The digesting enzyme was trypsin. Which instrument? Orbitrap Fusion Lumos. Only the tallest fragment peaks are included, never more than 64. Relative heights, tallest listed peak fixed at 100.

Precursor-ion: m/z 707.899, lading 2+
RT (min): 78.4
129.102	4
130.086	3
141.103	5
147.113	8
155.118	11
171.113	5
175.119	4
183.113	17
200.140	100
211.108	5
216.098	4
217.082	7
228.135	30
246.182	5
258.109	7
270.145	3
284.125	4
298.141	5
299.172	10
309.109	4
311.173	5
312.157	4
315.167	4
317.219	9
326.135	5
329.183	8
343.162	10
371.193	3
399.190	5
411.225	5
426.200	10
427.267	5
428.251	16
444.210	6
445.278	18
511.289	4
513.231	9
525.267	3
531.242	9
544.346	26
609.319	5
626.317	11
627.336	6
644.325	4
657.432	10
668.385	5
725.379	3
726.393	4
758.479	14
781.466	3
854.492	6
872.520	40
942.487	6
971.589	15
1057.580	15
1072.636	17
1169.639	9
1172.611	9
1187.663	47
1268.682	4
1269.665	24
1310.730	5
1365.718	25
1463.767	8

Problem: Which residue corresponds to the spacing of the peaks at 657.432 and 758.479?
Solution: Difference 101.047, in line with threonine (T) (residue mass 101.048).

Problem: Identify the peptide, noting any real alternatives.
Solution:
- NIDTVNTIVQAVK, secure, 99%

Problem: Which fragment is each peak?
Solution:
* 147.113 = y1
* 246.182 = y2
* 317.219 = y3
* 445.278 = y4
* 544.346 = y5
* 657.432 = y6
* 758.479 = y7
* 872.520 = y8
* 971.589 = y9
* 1072.636 = y10
* 1187.663 = y11
* 228.135 = b2
* 343.162 = b3
* 444.210 = b4
* 1268.682 = b12
* 129.102 = y1-H2O
* 130.086 = y1-NH3
* 427.267 = y4-H2O
* 428.251 = y4-NH3
* 211.108 = b2-NH3
* 326.135 = b3-NH3
* 426.200 = b4-H2O
* 525.267 = b5-H2O
* 200.140 = a2
* 315.167 = a3
* 171.113 = AV internal
* 216.098 = NT internal
* 217.082 = DT internal
* 299.172 = VQA internal
* 311.173 = NTI-H2O internal
* 329.183 = NTI internal

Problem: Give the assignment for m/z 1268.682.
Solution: m/z 1268.682 is due to b12, that is, the first 12 residues (NIDTVNTIVQAV), charge 1+.

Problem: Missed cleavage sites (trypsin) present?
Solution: No.